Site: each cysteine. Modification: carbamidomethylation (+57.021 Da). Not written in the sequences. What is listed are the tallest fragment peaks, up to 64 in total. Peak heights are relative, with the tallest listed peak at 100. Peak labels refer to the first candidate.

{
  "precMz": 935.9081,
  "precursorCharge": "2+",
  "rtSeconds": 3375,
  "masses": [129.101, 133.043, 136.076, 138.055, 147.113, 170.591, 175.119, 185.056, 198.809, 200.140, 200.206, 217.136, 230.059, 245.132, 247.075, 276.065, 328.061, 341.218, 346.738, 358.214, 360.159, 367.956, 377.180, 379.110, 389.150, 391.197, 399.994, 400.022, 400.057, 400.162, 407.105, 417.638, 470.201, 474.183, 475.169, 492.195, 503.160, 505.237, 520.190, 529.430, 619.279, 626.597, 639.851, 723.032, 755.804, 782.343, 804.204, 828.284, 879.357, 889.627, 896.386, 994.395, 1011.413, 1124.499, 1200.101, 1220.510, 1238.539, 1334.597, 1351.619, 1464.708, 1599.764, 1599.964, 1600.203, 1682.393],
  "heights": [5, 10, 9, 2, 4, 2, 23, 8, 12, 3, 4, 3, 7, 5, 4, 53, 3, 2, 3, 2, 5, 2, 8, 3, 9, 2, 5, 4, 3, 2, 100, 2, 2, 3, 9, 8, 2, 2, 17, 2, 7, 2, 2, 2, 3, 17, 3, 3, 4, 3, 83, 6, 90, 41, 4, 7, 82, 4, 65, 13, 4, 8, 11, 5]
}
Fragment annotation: 175.12 -> y1 | 377.18 -> y3 | 505.24 -> y4 | 619.28 -> y5 | 782.34 -> y6 | 896.39 -> y7 | 1011.41 -> y8 | 1124.50 -> y9 | 1238.54 -> y10 | 1351.62 -> y11 | 1464.71 -> y12 | 276.07 -> b2 | 407.11 -> b3 | 520.19 -> b4 | 879.36 -> y7-NH3 | 994.40 -> y8-NH3 | 1334.60 -> y11-NH3 | 133.04 -> a1 | 379.11 -> a3 | 492.20 -> a4 | 217.14 -> internal ML-CO | 245.13 -> internal ML | 247.08 -> internal DM | 341.22 -> internal LLN | 358.21 -> internal MLL | 360.16 -> internal DML | 136.08 -> imm Y
Assignment: CDMLLNLN(deam)NYNQSDR (confidence 0.99)
Modified residues: deamidation on N8
Chemical formula: C75H119N23O29S2
Calculated monoisotopic mass: 1869.7985 Da
Explained intensity: 81%
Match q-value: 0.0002
Source protein: Crp-related (G4V7B6)

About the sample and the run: The material is from Schistosoma mansoni. Sample details: material: esophageal fragment; time: adult, 45 days after mouse infection. Proteins were proteolysed with trypsin.